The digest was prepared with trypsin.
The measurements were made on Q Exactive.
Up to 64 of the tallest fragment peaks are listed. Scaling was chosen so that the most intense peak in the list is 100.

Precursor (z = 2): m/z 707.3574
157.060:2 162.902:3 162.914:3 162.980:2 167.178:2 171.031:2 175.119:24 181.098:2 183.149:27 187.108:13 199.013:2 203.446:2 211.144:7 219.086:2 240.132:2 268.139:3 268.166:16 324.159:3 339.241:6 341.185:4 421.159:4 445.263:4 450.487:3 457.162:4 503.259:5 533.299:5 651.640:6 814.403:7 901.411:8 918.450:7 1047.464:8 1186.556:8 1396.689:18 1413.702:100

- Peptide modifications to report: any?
  No.

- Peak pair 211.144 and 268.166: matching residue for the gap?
  A difference of 57.022 is observed; it matches glycine (G), residue mass 57.021.

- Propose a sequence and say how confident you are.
  PIGVENTEENRR
Match confidence: near certain
Could also be: none

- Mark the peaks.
  175.119 = y1; 445.263 = y3; 211.144 = b2; 268.166 = b3; 901.411 = y7-17; 1186.556 = y10-17; 183.149 = a2; 1413.702 = p

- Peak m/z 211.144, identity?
  That's b2 at m/z 211.144, in other words the first 2 residues (PI), charge 1+.

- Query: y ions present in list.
  y1 and y3.

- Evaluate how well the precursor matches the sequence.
  From the calculated m/z, 707.3577, an error of -0.4 ppm follows.